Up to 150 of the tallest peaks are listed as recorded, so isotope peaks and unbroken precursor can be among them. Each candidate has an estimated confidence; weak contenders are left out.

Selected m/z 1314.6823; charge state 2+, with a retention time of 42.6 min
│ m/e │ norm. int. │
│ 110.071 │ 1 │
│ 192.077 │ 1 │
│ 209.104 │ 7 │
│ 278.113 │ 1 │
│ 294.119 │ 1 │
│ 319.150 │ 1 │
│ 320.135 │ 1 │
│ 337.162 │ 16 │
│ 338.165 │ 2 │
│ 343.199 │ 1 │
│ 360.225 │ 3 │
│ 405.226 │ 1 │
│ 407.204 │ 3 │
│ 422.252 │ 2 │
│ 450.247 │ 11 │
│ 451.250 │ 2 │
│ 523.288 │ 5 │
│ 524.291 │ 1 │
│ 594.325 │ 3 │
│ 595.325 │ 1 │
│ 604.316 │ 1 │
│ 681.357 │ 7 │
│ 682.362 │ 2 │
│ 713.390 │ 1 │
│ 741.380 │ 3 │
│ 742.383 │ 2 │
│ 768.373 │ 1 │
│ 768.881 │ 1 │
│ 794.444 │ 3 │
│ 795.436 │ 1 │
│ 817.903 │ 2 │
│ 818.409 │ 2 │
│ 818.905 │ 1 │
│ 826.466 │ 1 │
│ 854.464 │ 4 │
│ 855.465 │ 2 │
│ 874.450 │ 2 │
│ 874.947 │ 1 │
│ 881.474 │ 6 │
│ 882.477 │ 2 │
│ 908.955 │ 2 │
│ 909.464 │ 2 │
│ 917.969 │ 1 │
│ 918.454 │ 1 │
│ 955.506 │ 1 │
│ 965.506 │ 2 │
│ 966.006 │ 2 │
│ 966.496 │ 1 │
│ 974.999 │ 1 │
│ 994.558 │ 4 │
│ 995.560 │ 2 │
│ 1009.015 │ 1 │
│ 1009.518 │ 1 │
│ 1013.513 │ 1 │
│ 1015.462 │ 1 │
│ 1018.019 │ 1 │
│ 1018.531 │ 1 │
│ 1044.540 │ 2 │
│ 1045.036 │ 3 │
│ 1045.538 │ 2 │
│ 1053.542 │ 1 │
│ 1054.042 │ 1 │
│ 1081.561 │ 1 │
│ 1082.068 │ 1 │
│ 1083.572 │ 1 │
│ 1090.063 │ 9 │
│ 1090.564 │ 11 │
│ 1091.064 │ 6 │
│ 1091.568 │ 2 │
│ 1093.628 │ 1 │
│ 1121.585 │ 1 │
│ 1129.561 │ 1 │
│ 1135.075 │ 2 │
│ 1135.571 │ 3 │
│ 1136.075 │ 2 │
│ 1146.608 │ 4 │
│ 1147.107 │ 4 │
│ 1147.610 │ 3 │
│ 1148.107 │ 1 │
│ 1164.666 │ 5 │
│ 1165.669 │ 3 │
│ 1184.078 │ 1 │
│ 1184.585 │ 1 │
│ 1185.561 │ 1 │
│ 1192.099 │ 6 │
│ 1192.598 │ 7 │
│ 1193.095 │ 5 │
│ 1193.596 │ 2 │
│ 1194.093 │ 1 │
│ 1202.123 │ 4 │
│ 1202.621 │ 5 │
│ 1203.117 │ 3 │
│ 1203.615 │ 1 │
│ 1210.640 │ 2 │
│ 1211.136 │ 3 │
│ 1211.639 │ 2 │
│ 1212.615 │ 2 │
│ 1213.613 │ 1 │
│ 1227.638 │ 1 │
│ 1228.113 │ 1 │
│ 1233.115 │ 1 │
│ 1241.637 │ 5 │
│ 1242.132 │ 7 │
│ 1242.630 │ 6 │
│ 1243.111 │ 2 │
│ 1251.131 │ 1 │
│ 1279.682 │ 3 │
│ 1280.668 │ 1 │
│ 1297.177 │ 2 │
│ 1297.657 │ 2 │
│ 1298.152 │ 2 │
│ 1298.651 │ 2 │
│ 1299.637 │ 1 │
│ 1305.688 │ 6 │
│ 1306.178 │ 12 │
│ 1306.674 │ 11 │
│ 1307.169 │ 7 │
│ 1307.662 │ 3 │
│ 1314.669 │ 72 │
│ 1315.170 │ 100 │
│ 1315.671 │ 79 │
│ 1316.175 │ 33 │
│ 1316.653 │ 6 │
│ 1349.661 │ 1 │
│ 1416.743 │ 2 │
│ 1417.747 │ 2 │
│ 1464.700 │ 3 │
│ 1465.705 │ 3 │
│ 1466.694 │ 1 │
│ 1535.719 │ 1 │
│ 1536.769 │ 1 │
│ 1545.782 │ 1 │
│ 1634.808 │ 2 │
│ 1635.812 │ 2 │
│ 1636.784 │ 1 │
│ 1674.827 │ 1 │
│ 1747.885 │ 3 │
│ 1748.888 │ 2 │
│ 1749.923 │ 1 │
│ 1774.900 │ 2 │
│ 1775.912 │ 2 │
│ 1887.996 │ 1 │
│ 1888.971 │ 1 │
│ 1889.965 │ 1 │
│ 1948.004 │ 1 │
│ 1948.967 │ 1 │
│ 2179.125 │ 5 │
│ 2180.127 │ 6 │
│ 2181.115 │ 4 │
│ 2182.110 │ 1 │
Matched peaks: y3 +NVK at 360.225, y4 +Y at 523.288, y5 +A at 594.325, y6 +S at 681.357, y7 +L at 794.444, y8 +S at 881.474, y9 +L at 994.558, y10 +V at 1093.628, y11 +A at 1164.666, y12 +D at 1279.682, y13 +H at 1416.743, y14 +E at 1545.782, y16 +TQ at 1774.900, y17 +L at 1887.996, y20 +PGH at 2179.125, y20^2+ at 1090.063, y21^2+ +L at 1146.608, y22^2+ +Q at 1210.640, b2 +AH at 209.104, b3 +Q at 337.162, b4 +L at 450.247, b6 +PG at 604.316, b7 +H at 741.380, b8 +L at 854.464, b9 +T at 955.506, b10 +Q at 1083.572, b11 +E at 1212.615, b12 +H at 1349.661, b13 +D at 1464.700, b14^2+ +A at 768.373, b15 +V at 1634.808, b15^2+ at 817.903, b16 +L at 1747.885, b16^2+ at 874.450, b17^2+ +S at 917.969, b18 +L at 1948.004, b19^2+ +S at 1018.019, b20^2+ +A at 1053.542, b21^2+ +Y at 1135.075, b22^2+ +N at 1192.099, b23^2+ +V at 1241.637, y3-NH3 at 343.199, y20-NH3^2+ at 1081.561, y22-NH3^2+ at 1202.123, b3-H2O at 319.150, b3-NH3 at 320.135, b17-H2O^2+ at 908.955, b18-H2O^2+ at 965.506, b19-H2O^2+ at 1009.015, b20-H2O^2+ at 1044.540, a4 at 422.252, a7 at 713.390, a8 at 826.466, precursor-H2O^2+ at 1305.688, precursor-NH3^2+ at 1306.178, internal-YN at 278.113, internal-LPGH at 405.226, immonium H at 110.071, b3 isotope at 338.165, b4 isotope at 451.250, y4 isotope at 524.291, y5 isotope at 595.325, y6 isotope at 682.362, b7 isotope at 742.383, b14^2+ isotope at 768.881, b15^2+ isotope at 818.409, b15^2+ 2nd isotope at 818.905, b8 isotope at 855.465, b16^2+ isotope at 874.947, y8 isotope at 882.477, b17-H2O^2+ isotope at 909.464, b18-H2O^2+ isotope at 966.006, y9 isotope at 995.560, b19-H2O^2+ isotope at 1009.518, b20-H2O^2+ isotope at 1045.036, b20-H2O^2+ 2nd isotope at 1045.538, b20^2+ isotope at 1054.042, y20-NH3^2+ isotope at 1082.068, y20^2+ isotope at 1090.564, y20^2+ 2nd isotope at 1091.064, y20^2+ 3rd isotope at 1091.568, b21^2+ isotope at 1135.571, b21^2+ 2nd isotope at 1136.075, y21^2+ isotope at 1147.107, y21^2+ 2nd isotope at 1147.610, y21^2+ 3rd isotope at 1148.107, y11 isotope at 1165.669, b22^2+ isotope at 1192.598, b22^2+ 2nd isotope at 1193.095, b22^2+ 3rd isotope at 1193.596, y22-NH3^2+ isotope at 1202.621, y22-NH3^2+ 2nd isotope at 1203.117, y22-NH3^2+ 3rd isotope at 1203.615, y22^2+ isotope at 1211.136, y22^2+ 2nd isotope at 1211.639, b11 isotope at 1213.613, b23^2+ isotope at 1242.132, b23^2+ 2nd isotope at 1242.630, precursor-NH3^2+ isotope at 1306.674, precursor-NH3^2+ 2nd isotope at 1307.169, precursor-NH3^2+ 3rd isotope at 1307.662, y13 isotope at 1417.747, b13 isotope at 1465.705, b15 isotope at 1635.812, b16 isotope at 1748.888, y16 isotope at 1775.912, y20 isotope at 2180.127, y20 2nd isotope at 2181.115, y20 3rd isotope at 2182.110
Sequence: AHQLPGHLTQEHDAVLSLSAYNVK
Confidence: firm
Alternative assignments: none
PTMs: none; Molecular formula: C116H182N34O36; Intensity explained: 50%; Protein match: Cerebral cavernous malformations 2 protein (CCM2, Q9BSQ5); Taxon: Homo sapiens

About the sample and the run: Sample origin: Homo sapiens. The protein sample was treated with trypsin for digestion. The fragmentation method was HCD.